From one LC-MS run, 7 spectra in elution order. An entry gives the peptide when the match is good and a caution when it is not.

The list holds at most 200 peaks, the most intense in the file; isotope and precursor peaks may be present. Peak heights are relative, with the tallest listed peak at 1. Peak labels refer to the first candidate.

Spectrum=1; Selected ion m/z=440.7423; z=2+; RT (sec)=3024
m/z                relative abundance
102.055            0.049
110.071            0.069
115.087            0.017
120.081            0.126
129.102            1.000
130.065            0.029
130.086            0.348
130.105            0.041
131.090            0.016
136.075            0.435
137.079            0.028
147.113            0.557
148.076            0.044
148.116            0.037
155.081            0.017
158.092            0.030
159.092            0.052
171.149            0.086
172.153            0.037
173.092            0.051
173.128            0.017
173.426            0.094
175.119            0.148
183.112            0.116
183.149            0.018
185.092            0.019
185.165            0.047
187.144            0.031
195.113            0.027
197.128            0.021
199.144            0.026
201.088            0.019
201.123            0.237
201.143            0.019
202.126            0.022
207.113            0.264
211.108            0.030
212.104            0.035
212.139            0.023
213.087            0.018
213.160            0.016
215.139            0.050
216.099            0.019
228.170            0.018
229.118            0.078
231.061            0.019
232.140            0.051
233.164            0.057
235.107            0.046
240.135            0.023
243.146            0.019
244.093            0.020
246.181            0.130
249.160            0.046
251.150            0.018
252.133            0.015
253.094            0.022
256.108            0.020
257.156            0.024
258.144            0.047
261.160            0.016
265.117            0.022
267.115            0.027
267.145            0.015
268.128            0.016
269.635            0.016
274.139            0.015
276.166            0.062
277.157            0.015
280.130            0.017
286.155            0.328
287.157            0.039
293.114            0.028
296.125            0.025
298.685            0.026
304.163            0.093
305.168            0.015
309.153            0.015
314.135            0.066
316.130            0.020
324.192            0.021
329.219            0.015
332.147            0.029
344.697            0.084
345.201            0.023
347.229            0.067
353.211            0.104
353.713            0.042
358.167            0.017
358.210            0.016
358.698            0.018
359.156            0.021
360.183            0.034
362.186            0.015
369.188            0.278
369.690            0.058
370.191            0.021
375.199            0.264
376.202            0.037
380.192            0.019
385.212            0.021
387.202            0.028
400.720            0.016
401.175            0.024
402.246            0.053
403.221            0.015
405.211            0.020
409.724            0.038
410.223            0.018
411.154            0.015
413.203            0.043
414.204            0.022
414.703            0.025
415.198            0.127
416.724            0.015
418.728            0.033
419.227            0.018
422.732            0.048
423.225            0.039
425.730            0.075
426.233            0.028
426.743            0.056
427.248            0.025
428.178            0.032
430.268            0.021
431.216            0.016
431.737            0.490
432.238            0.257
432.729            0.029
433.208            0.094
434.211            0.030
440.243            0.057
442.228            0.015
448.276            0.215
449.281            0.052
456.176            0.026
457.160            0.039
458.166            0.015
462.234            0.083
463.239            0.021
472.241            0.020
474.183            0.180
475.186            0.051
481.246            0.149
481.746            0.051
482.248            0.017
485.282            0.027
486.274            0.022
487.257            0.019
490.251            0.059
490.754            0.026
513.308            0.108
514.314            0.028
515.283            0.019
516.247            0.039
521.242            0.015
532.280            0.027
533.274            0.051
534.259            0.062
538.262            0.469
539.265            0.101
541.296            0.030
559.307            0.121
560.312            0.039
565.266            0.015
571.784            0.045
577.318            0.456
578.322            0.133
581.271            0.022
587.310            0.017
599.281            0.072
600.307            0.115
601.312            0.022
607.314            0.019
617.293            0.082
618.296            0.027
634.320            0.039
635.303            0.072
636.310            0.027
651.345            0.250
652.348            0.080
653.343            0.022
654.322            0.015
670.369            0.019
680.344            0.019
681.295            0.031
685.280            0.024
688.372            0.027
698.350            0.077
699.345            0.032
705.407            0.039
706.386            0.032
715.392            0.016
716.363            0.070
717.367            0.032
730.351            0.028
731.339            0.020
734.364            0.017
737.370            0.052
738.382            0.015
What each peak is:
imm E: 102.06
imm F: 120.08
y1-H2O+: 129.10
y1-NH3+: 130.09
y1-H2O+ isotope: 130.11
y1-NH3+ isotope: 131.09
y1+: 147.11
a1+: 148.08
y1+ isotope: 148.12
y2-H2O+: 228.17
y2+: 246.18
b2-H2O+: 286.16
b2-H2O+ isotope: 287.16
b2+: 304.16
b2+ isotope: 305.17
b5-H2O++: 309.15
ETT-H2O internal: 314.14
y3-H2O+: 329.22
ETT internal: 332.15
y6-NH3++: 344.70
y6-NH3++ isotope: 345.20
y3+: 347.23
y6++: 353.21
y6++ isotope: 353.71
a3+: 405.21
b3-H2O+: 415.20
y4-H2O+: 430.27
ETTV internal: 431.22
precursor-H2O++: 431.74
precursor-H2O++ isotope: 432.24
b3+: 433.21
b3+ isotope: 434.21
y4+: 448.28
y4+ isotope: 449.28
b4-H2O+: 516.25
b4+: 534.26
y5-H2O+: 559.31
y5-H2O+ isotope: 560.31
y5+: 577.32
y5+ isotope: 578.32
b5-H2O+: 617.29
b5-H2O+ isotope: 618.30
b5+: 635.30
b5+ isotope: 636.31
y6+: 705.41
b6-H2O+: 716.36
b6-H2O+ isotope: 717.37
Best match: [Formyl]-FKETTVK (highly likely, 85%)
Backbone bonds with an ion: 6 of 6

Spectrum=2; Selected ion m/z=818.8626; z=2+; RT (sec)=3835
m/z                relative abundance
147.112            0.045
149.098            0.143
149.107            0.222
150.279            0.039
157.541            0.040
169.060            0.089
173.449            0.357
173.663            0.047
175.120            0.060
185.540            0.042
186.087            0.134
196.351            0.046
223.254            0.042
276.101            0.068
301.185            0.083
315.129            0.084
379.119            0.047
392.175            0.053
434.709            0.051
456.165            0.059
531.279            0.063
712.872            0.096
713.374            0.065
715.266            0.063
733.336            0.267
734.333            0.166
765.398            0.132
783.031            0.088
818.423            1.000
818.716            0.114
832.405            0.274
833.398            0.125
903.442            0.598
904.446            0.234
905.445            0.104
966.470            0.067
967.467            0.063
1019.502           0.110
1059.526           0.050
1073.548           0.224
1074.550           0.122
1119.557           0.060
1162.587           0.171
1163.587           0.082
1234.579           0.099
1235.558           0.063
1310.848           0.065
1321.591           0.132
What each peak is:
y1+: 147.11
b2-NH3+: 169.06
b2+: 186.09
y3+: 301.19
b3+: 315.13
y5+: 531.28
b7-H2O+: 715.27
y7+: 733.34
y7+ isotope: 734.33
y8+: 832.41
y9+: 903.44
y9+ isotope: 904.45
y9+ 2nd isotope: 905.45
y11+: 1073.55
y11+ isotope: 1074.55
y13+: 1321.59
Best match: GQESC[+58.0055]GIAVSDTEGPK picked at isotope +1 (highly likely, 90%)

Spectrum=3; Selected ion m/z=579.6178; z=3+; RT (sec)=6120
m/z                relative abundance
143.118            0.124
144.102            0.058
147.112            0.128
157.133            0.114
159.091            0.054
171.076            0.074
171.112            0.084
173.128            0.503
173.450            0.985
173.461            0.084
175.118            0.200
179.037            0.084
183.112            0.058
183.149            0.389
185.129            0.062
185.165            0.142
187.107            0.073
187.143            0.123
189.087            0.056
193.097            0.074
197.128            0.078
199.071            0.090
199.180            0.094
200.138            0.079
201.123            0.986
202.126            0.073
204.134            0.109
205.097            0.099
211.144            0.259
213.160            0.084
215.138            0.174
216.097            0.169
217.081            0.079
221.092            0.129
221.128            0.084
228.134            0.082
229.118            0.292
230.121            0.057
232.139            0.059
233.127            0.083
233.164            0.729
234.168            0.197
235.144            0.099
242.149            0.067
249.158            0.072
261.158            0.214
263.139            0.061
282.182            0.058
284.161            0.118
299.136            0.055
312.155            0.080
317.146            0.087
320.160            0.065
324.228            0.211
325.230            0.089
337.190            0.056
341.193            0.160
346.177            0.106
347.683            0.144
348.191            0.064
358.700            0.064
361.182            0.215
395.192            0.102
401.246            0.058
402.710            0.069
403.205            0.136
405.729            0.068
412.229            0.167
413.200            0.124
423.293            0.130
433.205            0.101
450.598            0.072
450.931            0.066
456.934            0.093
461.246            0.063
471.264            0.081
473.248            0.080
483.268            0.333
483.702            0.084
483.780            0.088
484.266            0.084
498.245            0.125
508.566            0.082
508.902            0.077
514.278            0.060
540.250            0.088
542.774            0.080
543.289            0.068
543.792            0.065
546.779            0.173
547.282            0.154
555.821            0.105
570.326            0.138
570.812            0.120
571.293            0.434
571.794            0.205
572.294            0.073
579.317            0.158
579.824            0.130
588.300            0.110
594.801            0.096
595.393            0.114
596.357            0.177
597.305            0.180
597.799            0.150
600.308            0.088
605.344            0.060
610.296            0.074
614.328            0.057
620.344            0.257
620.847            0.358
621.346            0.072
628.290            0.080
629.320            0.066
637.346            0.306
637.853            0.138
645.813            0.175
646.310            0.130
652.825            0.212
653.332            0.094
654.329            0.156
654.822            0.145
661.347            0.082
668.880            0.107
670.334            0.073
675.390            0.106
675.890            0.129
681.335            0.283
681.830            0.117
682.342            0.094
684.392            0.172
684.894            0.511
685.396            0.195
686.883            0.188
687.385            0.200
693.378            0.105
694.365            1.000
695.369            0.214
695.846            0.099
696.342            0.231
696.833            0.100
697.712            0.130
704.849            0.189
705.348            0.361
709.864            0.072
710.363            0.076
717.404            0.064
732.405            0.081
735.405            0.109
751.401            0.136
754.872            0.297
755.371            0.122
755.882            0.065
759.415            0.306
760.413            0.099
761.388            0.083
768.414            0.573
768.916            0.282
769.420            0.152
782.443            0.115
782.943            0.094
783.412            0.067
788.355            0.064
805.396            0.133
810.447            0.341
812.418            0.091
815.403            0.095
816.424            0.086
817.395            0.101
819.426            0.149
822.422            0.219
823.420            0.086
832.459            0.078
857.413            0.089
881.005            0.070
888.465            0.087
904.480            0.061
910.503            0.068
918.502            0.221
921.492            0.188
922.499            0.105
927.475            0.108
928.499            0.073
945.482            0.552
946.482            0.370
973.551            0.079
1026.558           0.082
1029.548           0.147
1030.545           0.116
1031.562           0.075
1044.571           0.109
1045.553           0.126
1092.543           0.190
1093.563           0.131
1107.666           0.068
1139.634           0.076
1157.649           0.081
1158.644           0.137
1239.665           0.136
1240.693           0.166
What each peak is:
y1+: 175.12
a2+: 201.12
a2+ isotope: 202.13
b2+: 229.12
b2+ isotope: 230.12
y2+: 232.14
GYV internal: 320.16
y6++: 347.68
a3+: 348.19
y3+: 361.18
y7-NH3++: 403.21
b4+: 433.21
y8++: 461.25
y4+: 498.25
y9++: 542.77
y10++: 571.29
y10++ isotope: 571.79
y10++ 2nd isotope: 572.29
y5+: 597.31
y11++: 652.83
y11++ isotope: 653.33
y12++: 681.34
y6+: 694.37
y6+ isotope: 695.37
y13++: 754.87
y13++ isotope: 755.37
y7-NH3+: 805.40
y7+: 822.42
y7+ isotope: 823.42
y8-NH3+: 904.48
y8+: 921.49
y8+ isotope: 922.50
Best match: DIFGYGYVQPVHQ[Deamidated]GR (highly likely, 95%)
Backbone bonds with an ion: 13 of 14

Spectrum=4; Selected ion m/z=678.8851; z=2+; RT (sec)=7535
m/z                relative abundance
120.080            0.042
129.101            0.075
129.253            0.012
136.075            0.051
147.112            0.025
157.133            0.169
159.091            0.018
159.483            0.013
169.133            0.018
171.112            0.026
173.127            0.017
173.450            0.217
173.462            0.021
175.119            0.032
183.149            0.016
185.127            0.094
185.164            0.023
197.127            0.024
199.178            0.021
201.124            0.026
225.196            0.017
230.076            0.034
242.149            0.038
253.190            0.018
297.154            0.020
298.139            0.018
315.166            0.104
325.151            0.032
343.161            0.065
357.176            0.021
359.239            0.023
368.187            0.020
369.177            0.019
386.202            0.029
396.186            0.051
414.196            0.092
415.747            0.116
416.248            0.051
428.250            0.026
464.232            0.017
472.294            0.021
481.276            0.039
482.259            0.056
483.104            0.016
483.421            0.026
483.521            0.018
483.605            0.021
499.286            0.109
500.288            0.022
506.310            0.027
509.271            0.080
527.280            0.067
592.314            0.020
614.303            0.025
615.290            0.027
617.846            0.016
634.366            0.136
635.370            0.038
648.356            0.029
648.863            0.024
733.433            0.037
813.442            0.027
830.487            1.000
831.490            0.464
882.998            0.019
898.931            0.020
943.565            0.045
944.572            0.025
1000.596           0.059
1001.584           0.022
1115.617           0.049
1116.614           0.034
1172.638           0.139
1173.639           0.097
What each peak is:
imm F: 120.08
a2+: 157.13
PV-CO internal: 169.13
LG internal: 171.11
y1+: 175.12
b2+: 185.13
PV internal: 197.13
GN[Deamidated]G internal: 230.08
b3+: 242.15
LGN[Deamidated]G internal: 343.16
b4+: 357.18
y3+: 359.24
a5+: 386.20
b5-H2O+: 396.19
b5+: 414.20
y8++: 415.75
y8++ isotope: 416.25
y9++: 472.29
a6+: 499.29
a6+ isotope: 500.29
y4+: 506.31
b6-H2O+: 509.27
b6+: 527.28
y6+: 634.37
y6+ isotope: 635.37
y7+: 733.43
y8+: 830.49
y8+ isotope: 831.49
y9+: 943.57
y9+ isotope: 944.57
y10+: 1000.60
y11+: 1115.62
y11+ isotope: 1116.61
y12+: 1172.64
y12+ isotope: 1173.64
Best match: ALGN[Deamidated]GLPVGAFLAR (almost certain, 99%)
Backbone bonds with an ion: 10 of 13

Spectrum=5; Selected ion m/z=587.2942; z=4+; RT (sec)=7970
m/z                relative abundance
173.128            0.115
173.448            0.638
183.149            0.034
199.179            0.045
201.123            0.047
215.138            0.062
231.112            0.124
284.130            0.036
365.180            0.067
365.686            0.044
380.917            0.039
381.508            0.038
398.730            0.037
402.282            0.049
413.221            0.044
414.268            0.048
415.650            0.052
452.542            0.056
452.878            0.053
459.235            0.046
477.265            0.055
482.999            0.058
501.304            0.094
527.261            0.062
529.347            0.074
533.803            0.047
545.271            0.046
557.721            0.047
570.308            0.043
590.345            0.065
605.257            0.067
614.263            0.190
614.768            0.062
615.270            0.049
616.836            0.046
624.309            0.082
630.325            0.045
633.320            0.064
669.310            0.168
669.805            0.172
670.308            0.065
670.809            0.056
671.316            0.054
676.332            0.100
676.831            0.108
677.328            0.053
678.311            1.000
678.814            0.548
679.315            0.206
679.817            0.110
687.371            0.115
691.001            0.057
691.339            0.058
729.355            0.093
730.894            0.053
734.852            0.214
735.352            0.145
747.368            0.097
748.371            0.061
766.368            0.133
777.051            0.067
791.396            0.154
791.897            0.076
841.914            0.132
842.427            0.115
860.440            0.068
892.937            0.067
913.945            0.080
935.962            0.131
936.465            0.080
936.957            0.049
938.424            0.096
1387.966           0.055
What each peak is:
SI-CO internal: 173.13
SI internal: 201.12
TL internal: 215.14
y4+: 414.27
y5+: 501.30
b5-H2O+: 545.27
y12-H2O++: 669.31
y12-NH3++: 669.81
y12-NH3++ isotope: 670.31
y12-NH3++ 2nd isotope: 670.81
y12-NH3++ 3rd isotope: 671.32
y12++: 678.31
y12++ isotope: 678.81
y12++ 2nd isotope: 679.32
y12++ 3rd isotope: 679.82
y7+: 687.37
y13++: 734.85
y13++ isotope: 735.35
b7-H2O+: 747.37
b7-H2O+ isotope: 748.37
y14++: 791.40
y14++ isotope: 791.90
y15++: 841.91
b8-H2O+: 860.44
y17++: 935.96
y17++ isotope: 936.47
Best match: QFSISTTLIPLEYQGESGPIK with a calcium ion in place of two protons (+37.947 Da) (unlocalised) (about even, 40%)

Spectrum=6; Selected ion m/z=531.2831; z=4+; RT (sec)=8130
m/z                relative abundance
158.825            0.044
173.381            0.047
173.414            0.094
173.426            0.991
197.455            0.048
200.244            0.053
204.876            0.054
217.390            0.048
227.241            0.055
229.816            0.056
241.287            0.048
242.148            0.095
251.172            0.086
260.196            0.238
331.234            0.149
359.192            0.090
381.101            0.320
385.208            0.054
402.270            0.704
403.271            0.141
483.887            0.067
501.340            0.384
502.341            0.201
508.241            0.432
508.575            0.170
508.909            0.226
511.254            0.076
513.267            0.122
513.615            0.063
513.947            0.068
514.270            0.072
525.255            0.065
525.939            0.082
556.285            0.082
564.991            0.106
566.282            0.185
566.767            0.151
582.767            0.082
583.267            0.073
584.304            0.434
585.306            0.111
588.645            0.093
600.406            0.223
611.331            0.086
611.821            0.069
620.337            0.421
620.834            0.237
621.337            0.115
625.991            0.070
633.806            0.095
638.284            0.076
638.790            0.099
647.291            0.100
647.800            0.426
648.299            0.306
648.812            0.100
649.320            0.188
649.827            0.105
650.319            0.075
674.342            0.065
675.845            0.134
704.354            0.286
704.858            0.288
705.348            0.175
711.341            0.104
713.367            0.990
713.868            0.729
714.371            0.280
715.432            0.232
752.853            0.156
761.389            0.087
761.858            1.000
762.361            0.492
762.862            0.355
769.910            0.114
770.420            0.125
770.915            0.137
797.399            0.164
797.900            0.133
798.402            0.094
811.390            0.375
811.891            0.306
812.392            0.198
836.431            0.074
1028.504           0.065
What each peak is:
GAL internal: 242.15
y5++: 251.17
y2+: 260.20
y3+: 331.23
b3+: 359.19
DVVA internal: 385.21
y4+: 402.27
y4+ isotope: 403.27
y5+: 501.34
y5+ isotope: 502.34
b5+: 513.27
b5+ isotope: 514.27
b6+: 584.30
b6+ isotope: 585.31
y6+: 600.41
b12-H2O++: 638.79
b12++: 647.80
b12++ isotope: 648.30
y12-H2O++: 675.85
y13-NH3++: 704.86
y13++: 713.37
y13++ isotope: 713.87
y13++ 2nd isotope: 714.37
y7+: 715.43
b14-H2O++: 752.85
y14-NH3++: 761.39
b14++: 761.86
b14++ isotope: 762.36
b14++ 2nd isotope: 762.86
y14++: 769.91
b15++: 811.39
b15++ isotope: 811.89
b15++ 2nd isotope: 812.39
Best match: TKEPGALGEPLYLDVVAALK and a calcium ion in place of two protons (+37.947 Da), position not fixed by the fragments (highly likely, 90%)

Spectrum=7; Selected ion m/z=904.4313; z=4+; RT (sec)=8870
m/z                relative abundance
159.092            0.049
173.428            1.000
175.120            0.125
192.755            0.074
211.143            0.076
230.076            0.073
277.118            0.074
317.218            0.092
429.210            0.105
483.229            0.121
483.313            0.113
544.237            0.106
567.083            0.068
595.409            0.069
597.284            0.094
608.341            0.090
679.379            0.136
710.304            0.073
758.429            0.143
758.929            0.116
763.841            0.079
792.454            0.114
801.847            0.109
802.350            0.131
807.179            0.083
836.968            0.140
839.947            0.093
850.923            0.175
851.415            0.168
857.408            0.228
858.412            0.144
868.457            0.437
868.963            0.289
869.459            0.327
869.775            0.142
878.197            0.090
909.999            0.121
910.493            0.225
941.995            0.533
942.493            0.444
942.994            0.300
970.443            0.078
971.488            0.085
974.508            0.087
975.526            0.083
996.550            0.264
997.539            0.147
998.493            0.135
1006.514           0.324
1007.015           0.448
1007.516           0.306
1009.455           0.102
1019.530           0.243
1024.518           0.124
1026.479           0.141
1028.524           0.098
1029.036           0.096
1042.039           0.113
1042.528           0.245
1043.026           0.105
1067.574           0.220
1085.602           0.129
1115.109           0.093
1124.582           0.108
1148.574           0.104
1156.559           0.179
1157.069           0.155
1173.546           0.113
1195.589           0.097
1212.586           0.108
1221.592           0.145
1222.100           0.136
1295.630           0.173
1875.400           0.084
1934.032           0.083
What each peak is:
imm W: 159.09
y3+: 317.22
b6+: 597.28
y14++: 758.43
y14++ isotope: 758.93
y15++: 839.95
y16++: 868.46
y16++ isotope: 868.96
y16++ 2nd isotope: 869.46
y17-CH4SO++: 910.00
y17-CH4SO++ isotope: 910.49
y17++: 942.00
y17++ isotope: 942.49
y17++ 2nd isotope: 942.99
y9-H2O+: 996.55
y9-NH3+: 997.54
y18++: 1006.51
y18++ isotope: 1007.02
y18++ 2nd isotope: 1007.52
b10-NH3+: 1009.46
b10+: 1026.48
y19++: 1042.04
y10-H2O+: 1067.57
y10+: 1085.60
y21++: 1156.56
y21++ isotope: 1157.07
b11+: 1173.55
y22-NH3++: 1212.59
Best match: GQGPAWDNSLFEDNAEFGYGM[Oxidation]LLAQNAIRDGLK picked at isotope +1 (highly likely, 90%)
Backbone bonds with an ion: 12 of 32

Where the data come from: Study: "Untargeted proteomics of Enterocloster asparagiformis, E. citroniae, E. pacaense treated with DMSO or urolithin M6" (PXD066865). Anaerobic cultures treated 4 h with 50 µM urolithin M6 or DMSO; cells pelleted, PBS-washed, sonicated in Tris/NaCl lysis buffer with protease inhibitors; soluble proteins analysed by untargeted LC-MS/MS on an Orbitrap Fusion. Experimental condition: material: cell lysate; treatment: vehicle (DMSO); time: 4 h. Proteolysis was carried out with trypsin. What were the spectra measured on? Orbitrap Fusion.